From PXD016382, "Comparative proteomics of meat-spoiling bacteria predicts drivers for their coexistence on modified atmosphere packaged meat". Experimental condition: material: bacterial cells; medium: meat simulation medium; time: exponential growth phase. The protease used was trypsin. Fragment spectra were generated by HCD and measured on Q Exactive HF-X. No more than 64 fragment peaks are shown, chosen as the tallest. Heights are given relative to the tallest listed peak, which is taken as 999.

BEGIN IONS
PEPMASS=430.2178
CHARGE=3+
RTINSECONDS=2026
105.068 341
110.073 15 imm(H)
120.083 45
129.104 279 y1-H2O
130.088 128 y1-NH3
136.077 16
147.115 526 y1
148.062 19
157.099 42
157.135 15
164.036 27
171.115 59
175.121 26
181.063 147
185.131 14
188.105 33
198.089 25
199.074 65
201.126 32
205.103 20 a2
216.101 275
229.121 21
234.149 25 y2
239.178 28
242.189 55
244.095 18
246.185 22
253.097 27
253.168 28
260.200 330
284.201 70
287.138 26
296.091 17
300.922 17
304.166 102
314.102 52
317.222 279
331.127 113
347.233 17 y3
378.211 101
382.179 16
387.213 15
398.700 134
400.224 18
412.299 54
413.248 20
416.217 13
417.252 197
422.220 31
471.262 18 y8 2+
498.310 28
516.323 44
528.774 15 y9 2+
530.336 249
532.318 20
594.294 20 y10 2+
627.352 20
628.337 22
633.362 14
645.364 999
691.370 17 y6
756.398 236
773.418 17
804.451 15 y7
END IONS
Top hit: TMDHLNTELSK
Confidence: 90%
Mods: none
Matched intensity: 19%
Organism: Leuconostoc gasicomitatum
Stretches of unproven order: N6-E8
Likely co-fragmented peptide: SQDILRE, 2+, precursor 430.73. Ions: 148.062 [y1], 216.101 [b2], 304.166 [y2], 331.127 [b3], 417.252 [y3], 530.336 [y4], 645.364 [y5], 773.418 [y6]